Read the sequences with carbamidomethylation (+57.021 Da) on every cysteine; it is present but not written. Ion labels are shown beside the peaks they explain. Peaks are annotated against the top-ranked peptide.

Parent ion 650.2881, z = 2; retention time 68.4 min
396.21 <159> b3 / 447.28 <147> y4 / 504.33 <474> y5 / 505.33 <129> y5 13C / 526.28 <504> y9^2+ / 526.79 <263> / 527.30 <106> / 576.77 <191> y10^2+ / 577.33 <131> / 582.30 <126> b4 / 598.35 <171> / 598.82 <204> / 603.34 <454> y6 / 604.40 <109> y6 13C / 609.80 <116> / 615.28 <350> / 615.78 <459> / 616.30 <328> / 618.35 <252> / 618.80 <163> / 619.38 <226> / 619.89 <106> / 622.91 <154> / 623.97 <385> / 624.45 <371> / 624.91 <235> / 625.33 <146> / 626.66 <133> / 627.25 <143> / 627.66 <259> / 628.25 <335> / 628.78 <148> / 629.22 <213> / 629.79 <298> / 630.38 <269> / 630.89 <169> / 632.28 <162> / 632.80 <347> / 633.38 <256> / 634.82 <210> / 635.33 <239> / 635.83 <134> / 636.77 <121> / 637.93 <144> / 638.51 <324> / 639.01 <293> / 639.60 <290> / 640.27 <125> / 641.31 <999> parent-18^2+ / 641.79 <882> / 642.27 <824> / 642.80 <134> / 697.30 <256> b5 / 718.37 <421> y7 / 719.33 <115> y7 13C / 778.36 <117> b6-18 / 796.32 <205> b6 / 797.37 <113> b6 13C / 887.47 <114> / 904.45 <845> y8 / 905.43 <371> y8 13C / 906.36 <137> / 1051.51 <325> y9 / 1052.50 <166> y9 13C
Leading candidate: FTM(+15.99)WDVGGQDK
Posterior probability: 99%
Modifications: oxidation on M3
Elemental formula: C57H82N14O19S
Mass error: +1.2 ppm
Matched intensity: 36%
Bond coverage: 7 of 10
Observed mass: 1298.562 Da

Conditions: Sample details: organism: marine plankton community; material: particulate biomass on filter; setting: 600 m depth; station: 5. Proteolysis: trypsin. Tandem mass spectra were obtained on Orbitrap Fusion. Fragment m/z values are accurate only to about 0.5.